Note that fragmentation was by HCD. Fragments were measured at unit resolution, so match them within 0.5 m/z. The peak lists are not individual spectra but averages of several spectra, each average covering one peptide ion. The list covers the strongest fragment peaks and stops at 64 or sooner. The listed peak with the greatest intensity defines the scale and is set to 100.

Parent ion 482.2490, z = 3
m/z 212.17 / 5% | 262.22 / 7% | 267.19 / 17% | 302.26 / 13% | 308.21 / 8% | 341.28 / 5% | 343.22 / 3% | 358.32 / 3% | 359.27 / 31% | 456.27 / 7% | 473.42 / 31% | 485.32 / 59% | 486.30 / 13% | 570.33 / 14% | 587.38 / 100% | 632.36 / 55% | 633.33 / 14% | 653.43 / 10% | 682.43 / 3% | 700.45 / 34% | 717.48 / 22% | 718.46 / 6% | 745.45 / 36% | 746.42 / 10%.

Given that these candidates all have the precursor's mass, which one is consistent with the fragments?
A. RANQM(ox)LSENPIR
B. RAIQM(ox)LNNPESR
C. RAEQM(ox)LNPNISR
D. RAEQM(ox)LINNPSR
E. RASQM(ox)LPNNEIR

The peptide is RAEQM(ox)LINNPSR (D).

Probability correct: 99%
Matched peaks: {"587.38": "y5", "485.32": "b4", "632.36": "b5", "745.45": "b6", "700.45": "y6", "359.27": "y3", "473.42": "y4", "717.48": "a6", "570.33": "y5-NH3", "633.33": "b5 13C", "486.30": "b4 13C", "746.42": "b6 13C", "456.27": "y4-NH3", "262.22": "y2", "341.28": "y3-H2O", "682.43": "y6-H2O"}